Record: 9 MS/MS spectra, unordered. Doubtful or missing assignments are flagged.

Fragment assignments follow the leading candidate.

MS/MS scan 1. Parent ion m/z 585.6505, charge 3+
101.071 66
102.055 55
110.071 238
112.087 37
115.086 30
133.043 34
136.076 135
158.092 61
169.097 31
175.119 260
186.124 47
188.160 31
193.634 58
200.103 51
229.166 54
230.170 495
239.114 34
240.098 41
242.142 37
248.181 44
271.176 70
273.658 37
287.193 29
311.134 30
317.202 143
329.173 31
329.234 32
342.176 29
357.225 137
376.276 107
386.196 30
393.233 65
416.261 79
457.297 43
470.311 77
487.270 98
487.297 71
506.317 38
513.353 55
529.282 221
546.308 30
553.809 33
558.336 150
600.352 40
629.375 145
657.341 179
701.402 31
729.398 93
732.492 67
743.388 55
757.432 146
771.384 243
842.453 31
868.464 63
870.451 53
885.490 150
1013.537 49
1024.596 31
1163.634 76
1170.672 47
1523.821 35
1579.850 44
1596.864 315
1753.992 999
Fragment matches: 175.119 = y1 +R; 416.261 = y4 +GAL; 487.297 = y5 +A; 558.336 = y6 +A; 629.375 = y7 +A; 757.432 = y8 +Q; 885.490 = y9 +Q; 317.202 = b1 +[+229.1629]-S; 529.282 = b3 +PN[+0.9840]; 657.341 = b4 +Q; 771.384 = b5 +N; 870.451 = b6 +V; 158.092 = y1-NH3; 271.176 = y2-NH3; 868.464 = y9-NH3; 743.388 = a5; 842.453 = a6; 200.103 = int(AAG); 342.176 = int(QNV); 101.071 = immonium Q; 112.087 = immonium R-NH3; 230.170 = intact tag
Best candidate: [+229.1629]-SPN[+0.9840]QNVQQAAAGALR
Confidence: 95%
Other candidates: none
Explained intensity: 44%

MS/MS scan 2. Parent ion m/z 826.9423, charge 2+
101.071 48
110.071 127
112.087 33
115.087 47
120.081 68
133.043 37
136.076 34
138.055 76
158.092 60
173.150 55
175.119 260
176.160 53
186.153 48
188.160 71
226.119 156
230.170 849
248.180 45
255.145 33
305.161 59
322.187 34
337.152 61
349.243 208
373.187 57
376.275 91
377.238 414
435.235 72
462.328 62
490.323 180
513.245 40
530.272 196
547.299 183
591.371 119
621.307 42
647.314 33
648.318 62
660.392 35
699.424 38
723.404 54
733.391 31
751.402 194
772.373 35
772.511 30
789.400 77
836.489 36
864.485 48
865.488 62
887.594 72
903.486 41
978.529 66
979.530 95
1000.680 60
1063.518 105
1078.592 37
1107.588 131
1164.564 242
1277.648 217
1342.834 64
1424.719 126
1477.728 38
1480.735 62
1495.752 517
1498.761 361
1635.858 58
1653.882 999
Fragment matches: 175.119 = y1 +R; 322.187 = y2 +F; 547.299 = y4 +PQ; 789.400 = y6 +NQ; 377.238 = b1 +[+229.1629]-F; 490.323 = b2 +L; 591.371 = b3 +T; 751.402 = b4 +C[+57.0215]; 864.485 = b5 +I; 978.529 = b6 +N; 158.092 = y1-NH3; 305.161 = y2-NH3; 530.272 = y4-NH3; 772.373 = y6-NH3; 733.391 = b4-H2O; 349.243 = a1; 462.328 = a2; 723.404 = a4; 836.489 = a5; 373.187 = int(PQF); 101.071 = immonium Q; 112.087 = immonium R-NH3; 120.081 = immonium F; 133.043 = immonium C(cam); 230.170 = intact tag
Best candidate: [+229.1629]-FLTC[+57.0215]INQPQFR
Confidence: 99%
Other candidates: none
Explained intensity: 43%

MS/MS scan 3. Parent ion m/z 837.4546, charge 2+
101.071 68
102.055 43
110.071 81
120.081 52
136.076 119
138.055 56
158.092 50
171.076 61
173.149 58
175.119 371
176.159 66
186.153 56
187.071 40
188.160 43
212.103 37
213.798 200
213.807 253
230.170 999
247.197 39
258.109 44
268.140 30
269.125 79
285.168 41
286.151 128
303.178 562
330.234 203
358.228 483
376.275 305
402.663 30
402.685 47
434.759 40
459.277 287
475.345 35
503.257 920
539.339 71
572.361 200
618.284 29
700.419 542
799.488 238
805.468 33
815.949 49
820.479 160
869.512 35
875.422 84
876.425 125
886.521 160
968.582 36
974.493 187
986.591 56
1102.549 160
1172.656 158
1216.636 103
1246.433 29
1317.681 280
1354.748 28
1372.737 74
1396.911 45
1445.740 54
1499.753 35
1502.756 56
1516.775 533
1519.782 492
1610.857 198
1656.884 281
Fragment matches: 175.119 = y1 +R; 303.178 = y2 +Q; 503.257 = y4 +AE; 618.284 = y5 +D; 875.422 = y8 +SVA; 974.493 = y9 +V; 1102.549 = y10 +Q; 358.228 = b1 +[+229.1629]-Q; 459.277 = b2 +T; 572.361 = b3 +L; 700.419 = b4 +Q; 799.488 = b5 +V; 886.521 = b6 +S; 158.092 = y1-NH3; 285.168 = y2-H2O; 286.151 = y2-NH3; 330.234 = a1; 187.071 = int(AD); 258.109 = int(EQ); 101.071 = immonium Q; 102.055 = immonium E; 230.170 = intact tag
Best candidate: [+229.1629]-QTLQVSVADAEQR
Confidence: 99%
Other candidates: none
Explained intensity: 56%

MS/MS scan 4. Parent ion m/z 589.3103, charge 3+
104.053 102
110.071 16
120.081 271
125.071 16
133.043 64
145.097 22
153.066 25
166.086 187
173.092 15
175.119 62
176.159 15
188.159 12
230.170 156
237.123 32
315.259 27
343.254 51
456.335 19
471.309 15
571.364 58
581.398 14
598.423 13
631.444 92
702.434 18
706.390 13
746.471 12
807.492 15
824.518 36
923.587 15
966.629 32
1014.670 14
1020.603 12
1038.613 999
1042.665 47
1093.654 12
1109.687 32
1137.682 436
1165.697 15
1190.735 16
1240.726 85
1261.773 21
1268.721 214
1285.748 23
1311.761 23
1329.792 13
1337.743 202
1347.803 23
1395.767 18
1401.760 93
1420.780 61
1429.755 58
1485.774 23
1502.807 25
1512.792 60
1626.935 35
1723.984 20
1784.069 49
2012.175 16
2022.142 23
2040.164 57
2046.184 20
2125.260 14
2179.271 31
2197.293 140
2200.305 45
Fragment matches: 166.086 = y1 +F; 237.123 = y2 +A; 343.254 = b1 +[+229.1629]-L; 598.423 = b3 +VR; 824.518 = b5 +PE; 923.587 = b6 +V; 1038.613 = b7 +D; 1137.682 = b8 +V; 1268.721 = b9 +M; 581.398 = b3-NH3; 807.492 = b5-NH3; 1020.603 = b7-H2O; 315.259 = a1; 1109.687 = a8; 1240.726 = a9; 145.097 = int(TA-CO); 173.092 = int(TA); 104.053 = immonium M; 120.081 = immonium F; 133.043 = immonium C(cam); 230.170 = intact tag
Best candidate: [+229.1629]-LVRPEVDVMC[+57.0215]TAF
Confidence: 99%
Other candidates: none
Explained intensity: 64%

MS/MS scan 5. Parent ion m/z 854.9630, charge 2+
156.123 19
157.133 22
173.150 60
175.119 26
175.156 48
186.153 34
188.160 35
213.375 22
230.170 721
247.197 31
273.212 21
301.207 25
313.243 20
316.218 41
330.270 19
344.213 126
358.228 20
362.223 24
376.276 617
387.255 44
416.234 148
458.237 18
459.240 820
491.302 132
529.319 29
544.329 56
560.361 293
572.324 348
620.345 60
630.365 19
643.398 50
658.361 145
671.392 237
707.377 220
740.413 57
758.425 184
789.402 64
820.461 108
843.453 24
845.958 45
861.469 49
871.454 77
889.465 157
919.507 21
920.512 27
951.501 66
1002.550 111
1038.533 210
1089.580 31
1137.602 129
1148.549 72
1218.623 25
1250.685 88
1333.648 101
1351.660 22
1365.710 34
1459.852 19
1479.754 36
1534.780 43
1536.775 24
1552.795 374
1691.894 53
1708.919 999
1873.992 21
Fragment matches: 376.276 = y1 +K[+229.1629]; 491.302 = y2 +D; 620.345 = y3 +E; 707.377 = y4 +S; 820.461 = y5 +I; 951.501 = y6 +M; 1038.533 = y7 +S; 1137.602 = y8 +V; 1250.685 = y9 +I; 1365.710 = y10 +D; 344.213 = b1 +[+229.1629]-N; 459.240 = b2 +D; 572.324 = b3 +I; 671.392 = b4 +V; 758.425 = b5 +S; 889.465 = b6 +M; 1002.550 = b7 +I; 1089.580 = b8 +S; 1218.623 = b9 +E; 1333.648 = b10 +D; 740.413 = b5-H2O; 871.454 = b6-H2O; 316.218 = a1; 544.329 = a3; 643.398 = a4; 861.469 = a6; 845.958 = parent-H2O 2+; 1708.919 = parent; 230.170 = intact tag
Best candidate: [+229.1629]-NDIVSMISEDK[+229.1629]
Confidence: 99%
Other candidates: none
Explained intensity: 75%

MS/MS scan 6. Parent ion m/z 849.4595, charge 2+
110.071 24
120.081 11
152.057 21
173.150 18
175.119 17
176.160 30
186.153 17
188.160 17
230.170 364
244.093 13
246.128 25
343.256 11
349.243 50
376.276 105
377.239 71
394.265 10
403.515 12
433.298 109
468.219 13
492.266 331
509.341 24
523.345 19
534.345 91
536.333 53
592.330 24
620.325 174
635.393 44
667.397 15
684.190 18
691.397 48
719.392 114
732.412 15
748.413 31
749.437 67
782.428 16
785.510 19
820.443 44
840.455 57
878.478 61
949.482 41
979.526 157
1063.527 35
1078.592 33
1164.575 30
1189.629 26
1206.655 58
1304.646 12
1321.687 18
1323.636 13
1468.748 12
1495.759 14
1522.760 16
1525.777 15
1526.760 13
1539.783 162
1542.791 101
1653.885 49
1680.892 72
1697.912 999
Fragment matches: 376.276 = y1 +K[+229.1629]; 433.298 = y2 +G; 534.345 = y3 +T; 635.393 = y4 +T; 749.437 = y5 +N; 878.478 = y6 +E; 979.526 = y7 +T; 1078.592 = y8 +V; 1206.655 = y9 +Q; 1321.687 = y10 +D; 377.239 = b1 +[+229.1629]-F; 492.266 = b2 +D; 620.325 = b3 +Q; 719.392 = b4 +V; 820.443 = b5 +T; 949.482 = b6 +E; 1063.527 = b7 +N; 1164.575 = b8 +T; 732.412 = y5-NH3; 1189.629 = y9-NH3; 349.243 = a1; 592.330 = a3; 691.397 = a4; 840.455 = parent-H2O 2+; 1697.912 = parent; 244.093 = int(DQ); 120.081 = immonium F; 230.170 = intact tag
Best candidate: [+229.1629]-FDQVTENTTGK[+229.1629]
Confidence: 99%
Other candidates: none
Explained intensity: 78%

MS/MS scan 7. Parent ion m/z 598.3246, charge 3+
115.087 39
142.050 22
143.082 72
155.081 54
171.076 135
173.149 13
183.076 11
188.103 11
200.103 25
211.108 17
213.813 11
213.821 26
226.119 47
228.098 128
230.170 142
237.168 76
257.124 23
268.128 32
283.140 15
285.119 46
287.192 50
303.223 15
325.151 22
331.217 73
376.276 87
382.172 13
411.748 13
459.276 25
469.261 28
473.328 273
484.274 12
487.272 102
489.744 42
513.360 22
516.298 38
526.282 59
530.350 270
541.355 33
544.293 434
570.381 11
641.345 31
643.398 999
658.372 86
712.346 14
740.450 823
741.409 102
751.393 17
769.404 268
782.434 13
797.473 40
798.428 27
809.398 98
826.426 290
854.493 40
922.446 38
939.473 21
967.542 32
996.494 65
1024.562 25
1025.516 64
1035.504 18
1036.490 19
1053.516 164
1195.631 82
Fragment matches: 376.276 = y1 +K[+229.1629]; 473.328 = y2 +P; 237.168 = y2 2+; 530.350 = y3 +G; 643.398 = y4 +P[+15.9949]; 740.450 = y5 +P; 797.473 = y6 +G; 854.493 = y7 +G; 967.542 = y8 +P[+15.9949]; 484.274 = y8 2+; 1024.562 = y9 +G; 287.192 = b1 +[+229.1629]-G; 487.272 = b3 +P[+15.9949]S; 544.293 = b4 +G; 641.345 = b5 +P; 769.404 = b6 +Q; 826.426 = b7 +G; 939.473 = b8 +P[+15.9949]; 996.494 = b9 +G; 1053.516 = b10 +G; 469.261 = b3-H2O; 526.282 = b4-H2O; 751.393 = b6-H2O; 809.398 = b7-NH3; 922.446 = b8-NH3; 1035.504 = b10-H2O; 1036.490 = b10-NH3; 459.276 = a3; 516.298 = a4; 741.409 = a6; 798.428 = a7; 1025.516 = a10; 143.082 = int(GP[+15.9949]-CO); 155.081 = int(GP); 171.076 = int(GP[+15.9949]); 211.108 = int(PP[+15.9949]); 226.119 = int(PQ); 228.098 = int(GP[+15.9949]G); 268.128 = int(GPP[+15.9949]); 283.140 = int(GPQ); 285.119 = int(GP[+15.9949]GG); 325.151 = int(P[+15.9949]GGP); 230.170 = intact tag
Best candidate: [+229.1629]-GP[+15.9949]SGPQGP[+15.9949]GGPP[+15.9949]GPK[+229.1629]
Confidence: 75%
Other candidates: anything else - 25%

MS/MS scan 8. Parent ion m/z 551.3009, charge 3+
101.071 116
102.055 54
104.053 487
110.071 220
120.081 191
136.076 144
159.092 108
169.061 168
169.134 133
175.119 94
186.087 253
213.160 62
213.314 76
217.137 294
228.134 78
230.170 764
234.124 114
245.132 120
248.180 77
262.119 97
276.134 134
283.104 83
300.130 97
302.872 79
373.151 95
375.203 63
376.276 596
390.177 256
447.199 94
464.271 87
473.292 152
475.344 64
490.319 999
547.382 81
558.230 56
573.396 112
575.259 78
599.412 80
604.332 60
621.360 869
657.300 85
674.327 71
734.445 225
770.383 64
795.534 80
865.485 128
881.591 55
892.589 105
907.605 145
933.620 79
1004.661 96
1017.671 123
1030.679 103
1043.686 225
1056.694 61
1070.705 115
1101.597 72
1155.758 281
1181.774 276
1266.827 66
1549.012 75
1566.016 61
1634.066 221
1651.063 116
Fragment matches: 376.276 = y1 +K[+229.1629]; 490.319 = y2 +N; 621.360 = y3 +M; 734.445 = y4 +I; 865.485 = y5 +M; 186.087 = b2 +GQ; 300.130 = b3 +N; 447.199 = b4 +F; 575.259 = b5 +Q; 674.327 = b6 +V; 473.292 = y2-NH3; 604.332 = y3-NH3; 169.061 = b2-NH3; 283.104 = b3-NH3; 558.230 = b5-NH3; 657.300 = b6-NH3; 770.383 = b7-NH3; 213.160 = int(VL); 217.137 = int(LM-CO); 228.134 = int(QV); 234.124 = int(NF-CO); 245.132 = int(LM); 262.119 = int(NF); 276.134 = int(FQ); 375.203 = int(FQV); 390.177 = int(QNF); 101.071 = immonium Q; 104.053 = immonium M; 120.081 = immonium F; 230.170 = intact tag
Best candidate: GQNFQVLMIMNK[+229.1629]
Confidence: 99%
Other candidates: none
Explained intensity: 64%

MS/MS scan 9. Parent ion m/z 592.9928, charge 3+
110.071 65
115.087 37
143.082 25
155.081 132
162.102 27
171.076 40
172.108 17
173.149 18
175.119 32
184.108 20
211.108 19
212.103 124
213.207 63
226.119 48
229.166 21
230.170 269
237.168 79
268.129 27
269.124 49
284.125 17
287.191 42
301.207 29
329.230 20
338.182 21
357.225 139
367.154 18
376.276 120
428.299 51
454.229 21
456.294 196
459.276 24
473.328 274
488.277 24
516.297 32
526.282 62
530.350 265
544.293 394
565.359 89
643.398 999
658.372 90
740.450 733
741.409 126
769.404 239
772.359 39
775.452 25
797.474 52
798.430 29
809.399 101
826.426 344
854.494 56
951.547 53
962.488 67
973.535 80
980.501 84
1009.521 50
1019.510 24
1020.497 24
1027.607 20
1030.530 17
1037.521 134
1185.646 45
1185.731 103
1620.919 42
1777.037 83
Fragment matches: 376.276 = y1 +K[+229.1629]; 473.328 = y2 +P; 237.168 = y2 2+; 530.350 = y3 +G; 643.398 = y4 +P[+15.9949]; 740.450 = y5 +P; 797.474 = y6 +G; 854.494 = y7 +G; 951.547 = y8 +P; 287.191 = b1 +[+229.1629]-G; 544.293 = b4 +P[+15.9949]SG; 769.404 = b6 +PQ; 826.426 = b7 +G; 980.501 = b9 +PG; 1037.521 = b10 +G; 526.282 = b4-H2O; 809.399 = b7-NH3; 962.488 = b9-H2O; 1019.510 = b10-H2O; 1020.497 = b10-NH3; 459.276 = a3; 516.297 = a4; 741.409 = a6; 798.430 = a7; 1009.521 = a10; 143.082 = int(P[+15.9949]G-CO); 155.081 = int(GP); 171.076 = int(P[+15.9949]G); 211.108 = int(PP[+15.9949]); 212.103 = int(GPG); 226.119 = int(PQ); 268.129 = int(GPP[+15.9949]); 269.124 = int(GPGG); 230.170 = intact tag
Best candidate: [+229.1629]-GP[+15.9949]SGPQGPGGPP[+15.9949]GPK[+229.1629]
Confidence: 70%
Other candidates: anything else - 30%

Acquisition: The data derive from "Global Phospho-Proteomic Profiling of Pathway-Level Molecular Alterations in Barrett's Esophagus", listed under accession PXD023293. The specimen is from Homo sapiens. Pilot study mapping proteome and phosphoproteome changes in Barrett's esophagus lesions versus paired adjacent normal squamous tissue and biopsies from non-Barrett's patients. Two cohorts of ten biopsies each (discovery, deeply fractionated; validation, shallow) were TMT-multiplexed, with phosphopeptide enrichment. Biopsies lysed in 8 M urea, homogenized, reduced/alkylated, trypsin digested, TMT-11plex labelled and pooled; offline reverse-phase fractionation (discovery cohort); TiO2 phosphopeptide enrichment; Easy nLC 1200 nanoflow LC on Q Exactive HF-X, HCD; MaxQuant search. Protein digestion was performed with trypsin. Spectra from Q Exactive HF-X. Peaks come from MaxQuant's processed lists, in which most multiply charged fragments are given as 1+.